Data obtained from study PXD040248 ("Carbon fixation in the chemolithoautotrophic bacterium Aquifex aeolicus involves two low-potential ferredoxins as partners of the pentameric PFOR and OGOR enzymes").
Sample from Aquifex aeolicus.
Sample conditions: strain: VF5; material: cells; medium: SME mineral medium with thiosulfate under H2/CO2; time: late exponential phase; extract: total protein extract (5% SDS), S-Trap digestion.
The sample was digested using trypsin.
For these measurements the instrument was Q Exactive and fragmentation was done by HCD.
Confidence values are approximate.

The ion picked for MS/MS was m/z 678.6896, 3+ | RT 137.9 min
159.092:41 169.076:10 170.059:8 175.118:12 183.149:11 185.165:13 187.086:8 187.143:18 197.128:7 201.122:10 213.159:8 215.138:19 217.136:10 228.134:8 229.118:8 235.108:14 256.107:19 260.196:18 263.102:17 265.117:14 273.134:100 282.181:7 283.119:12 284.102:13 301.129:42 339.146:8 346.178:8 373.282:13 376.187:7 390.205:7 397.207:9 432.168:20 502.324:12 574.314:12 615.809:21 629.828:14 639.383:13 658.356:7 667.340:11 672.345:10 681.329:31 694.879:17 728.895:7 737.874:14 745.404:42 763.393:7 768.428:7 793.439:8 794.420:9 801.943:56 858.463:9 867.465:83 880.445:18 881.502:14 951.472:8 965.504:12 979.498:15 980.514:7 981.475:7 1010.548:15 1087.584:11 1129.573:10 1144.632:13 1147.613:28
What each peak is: 260.196 y2, 373.282 y3, 187.143 y3++, 502.324 y4, 639.383 y5, 768.428 y6, 881.502 y7, 1010.548 y8, 1147.613 y9, 574.314 y9++, 694.879 y11++, 745.404 y12++, 801.943 y13++, 867.465 y14++, 301.129 b2, 432.168 b3, 629.828 y10-NH3++, 793.439 y13-NH3++, 858.463 y14-H2O++, 283.119 b2-H2O, 284.102 b2-NH3, 273.134 a2, 197.128 internal LT-H2O, 215.138 internal LT, 346.178 internal MLT, 159.092 immonium W
Peptide call: NWMLTLQHELEHEILK 99%
Molecular formula: C92H144N24O26S; Theoretical neutral mass: 2033.0404 Da; Share of listed intensity explained: 60%; Cleavages seen: 12 of 15; From protein: Glutamate synthase [NADPH] large chain (gltB, O67512); Residues: 238-253; Organism: Aquifex aeolicus; Neutral mass: 2033.047 Da; Order taken from the database: N1-W2, L6-Q7, L15-K16